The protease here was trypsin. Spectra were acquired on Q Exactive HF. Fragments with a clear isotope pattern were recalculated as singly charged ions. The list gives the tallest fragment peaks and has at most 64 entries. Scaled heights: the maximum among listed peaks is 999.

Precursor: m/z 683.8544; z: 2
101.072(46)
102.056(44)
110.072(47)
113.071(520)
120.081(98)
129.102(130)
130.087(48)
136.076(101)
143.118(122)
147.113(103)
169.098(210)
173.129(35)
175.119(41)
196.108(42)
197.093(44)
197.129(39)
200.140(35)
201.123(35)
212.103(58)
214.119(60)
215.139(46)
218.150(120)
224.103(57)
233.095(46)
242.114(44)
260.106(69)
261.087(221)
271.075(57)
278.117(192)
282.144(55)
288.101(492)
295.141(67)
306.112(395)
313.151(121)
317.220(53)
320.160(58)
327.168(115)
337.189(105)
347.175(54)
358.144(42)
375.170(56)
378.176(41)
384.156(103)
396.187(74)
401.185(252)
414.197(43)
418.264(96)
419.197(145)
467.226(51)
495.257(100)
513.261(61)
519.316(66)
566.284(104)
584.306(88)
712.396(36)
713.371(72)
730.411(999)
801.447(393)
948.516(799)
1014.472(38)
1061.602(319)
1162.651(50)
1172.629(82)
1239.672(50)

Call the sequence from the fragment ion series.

Charge 2+ and m/z 683.8544 put the neutral mass of the precursor at 1365.694 Da.

y series, read from the C-terminus, starting from water plus a proton (19.018):
y1 147.113: +128.095 = K
y2 218.150: +71.037 = A
y3 317.220: +99.070 = V
y4 418.264: +101.044 = T
y5 519.316: +101.052 = T
y7 730.411: +211.095 = a gap that fits N + P (order open)
y8 801.447: +71.036 = A
y9 948.516: +147.069 = F
y10 1061.602: +113.086 = L/I
y11 1162.651: +101.049 = T
Interval from the last y ion to the full peptide (MH+): 204.05 = a gap that fits G + M(+15.99) (order open)

The b series goes from the N-terminus, and its starting value is a proton (1.007):
b? 306.112: +305.105 = an unresolved gap
b? 419.197: +113.085 = L/I

The steps fix <204.05>TLFA<211.095>TTVAK, where a mass stands for residues that they leave open. I and L are not distinguished.

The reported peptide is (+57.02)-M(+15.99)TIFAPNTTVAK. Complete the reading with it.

The gap of 204.05 is (+57.02)-M(+15.99), calculated 204.057.
The gap of 211.095 is PN, calculated 211.096.
Total: 1365.696 Da calculated, 1365.694 Da from the precursor.

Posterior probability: 90%
Peaks accounted for:
730.41  y7
948.52  y9
288.10  b2-H2O
306.11  b2
801.45  y8
1061.60  y10
401.19  b3-H2O
169.10  AP internal
278.12  a2
419.20  b3
129.10  y1-H2O
313.15  PNT internal
218.15  y2
147.11  y1
120.08  imm(F)
418.26  y4
584.31  PNTTVA internal
295.14  PNT-H2O internal
519.32  y5
212.10  PN internal
317.22  y3
1162.65  y11
130.09  y1-NH3
215.14  TI internal
242.11  b2-CH4SO
414.20  PNTT internal
197.13  TI-H2O internal
712.40  y7-H2O
201.12  y2-NH3
200.14  y2-H2O